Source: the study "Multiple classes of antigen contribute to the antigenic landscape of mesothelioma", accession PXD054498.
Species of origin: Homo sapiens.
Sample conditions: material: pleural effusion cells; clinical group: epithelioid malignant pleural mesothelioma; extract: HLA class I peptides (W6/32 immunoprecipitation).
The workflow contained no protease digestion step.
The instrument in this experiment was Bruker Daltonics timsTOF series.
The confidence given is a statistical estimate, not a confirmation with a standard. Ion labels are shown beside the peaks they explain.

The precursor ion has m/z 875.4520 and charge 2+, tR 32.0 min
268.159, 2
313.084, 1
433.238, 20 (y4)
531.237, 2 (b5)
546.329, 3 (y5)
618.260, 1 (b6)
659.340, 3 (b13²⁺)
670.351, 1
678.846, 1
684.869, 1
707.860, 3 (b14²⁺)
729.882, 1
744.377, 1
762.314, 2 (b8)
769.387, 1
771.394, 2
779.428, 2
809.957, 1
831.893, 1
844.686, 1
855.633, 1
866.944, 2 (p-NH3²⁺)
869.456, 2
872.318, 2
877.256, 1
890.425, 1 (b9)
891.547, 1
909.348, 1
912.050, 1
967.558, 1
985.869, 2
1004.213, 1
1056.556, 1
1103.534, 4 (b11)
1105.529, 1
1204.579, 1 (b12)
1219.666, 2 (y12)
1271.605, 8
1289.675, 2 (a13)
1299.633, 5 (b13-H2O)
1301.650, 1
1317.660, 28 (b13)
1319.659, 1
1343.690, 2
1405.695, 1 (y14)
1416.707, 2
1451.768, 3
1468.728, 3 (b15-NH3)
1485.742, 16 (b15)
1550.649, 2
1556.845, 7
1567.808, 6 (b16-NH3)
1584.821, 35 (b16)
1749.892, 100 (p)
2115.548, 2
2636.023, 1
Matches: {"SEKGESSGKNVTLPAVF": 0.99}
Mods: none
Molecular formula: C76H124N20O27
Calculated mass: 1748.8945 Da
Error: -2.9 ppm
Intensity explained: 79%
Bonds covered: 11 of 16
Protein: Large ribosomal subunit protein uL4 (RPL4, P36578)
Measured neutral mass: 1748.889 Da
Order not shown by the fragments: S1-K3, G4-E5, S7-G8, N10-V11